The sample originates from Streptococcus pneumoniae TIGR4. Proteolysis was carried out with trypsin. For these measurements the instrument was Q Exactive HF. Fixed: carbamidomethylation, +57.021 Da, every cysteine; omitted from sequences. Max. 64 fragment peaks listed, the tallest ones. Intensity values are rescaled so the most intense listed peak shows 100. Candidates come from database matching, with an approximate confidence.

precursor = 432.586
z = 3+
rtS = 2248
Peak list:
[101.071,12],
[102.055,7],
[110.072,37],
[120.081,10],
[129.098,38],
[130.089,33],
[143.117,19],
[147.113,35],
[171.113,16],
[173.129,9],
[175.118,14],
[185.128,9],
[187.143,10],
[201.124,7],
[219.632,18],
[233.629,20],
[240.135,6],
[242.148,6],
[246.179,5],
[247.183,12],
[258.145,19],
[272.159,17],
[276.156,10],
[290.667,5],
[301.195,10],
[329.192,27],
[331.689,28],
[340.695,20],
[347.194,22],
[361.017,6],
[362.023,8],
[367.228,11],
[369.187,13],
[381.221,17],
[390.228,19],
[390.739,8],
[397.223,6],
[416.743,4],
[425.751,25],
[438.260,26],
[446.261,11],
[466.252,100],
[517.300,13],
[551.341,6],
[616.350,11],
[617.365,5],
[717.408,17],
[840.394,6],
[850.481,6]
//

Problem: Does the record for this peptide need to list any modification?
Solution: No modifications to list.

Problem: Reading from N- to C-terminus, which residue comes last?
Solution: K (lysine).

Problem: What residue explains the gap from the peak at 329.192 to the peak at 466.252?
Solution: A difference of 137.060 is observed; it matches histidine (H), residue mass 137.059.

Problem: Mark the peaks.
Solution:
147.113: y1 +K
276.156: y2 +E
347.194: y3 +A
446.261: y4 +V
517.300: y5 +A
717.408: y7 +TV
329.192: b3 +RTA
466.252: b4 +H
233.629: b4(2+)
340.695: b6(2+) +IT
390.228: b7(2+) +V
850.481: b8 +A
425.751: b8(2+)
258.145: y2-18
331.689: b6-18(2+)
381.221: b7-18(2+)
416.743: b8-18(2+)
301.195: a3
438.260: a4
143.117: internal VA-28
171.113: internal VA
173.129: internal TV-28
201.124: internal TV
242.148: internal AVA
272.159: internal TVA
102.055: imm E
110.072: imm H

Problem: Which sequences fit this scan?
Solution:
* RTAHITVAVAEK (confidence 99%)

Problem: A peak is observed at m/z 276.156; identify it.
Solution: The m/z 276.156 peak is y2, meaning the last 2 residues (EK), charge 1+.

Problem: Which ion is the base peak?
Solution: m/z: 466.252 | Ion: b4 | Description: the first 4 residues (RTAH), charge 1+

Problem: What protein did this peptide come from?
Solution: Large ribosomal subunit protein uL22 (rplV, P61182), residues 103 to 114.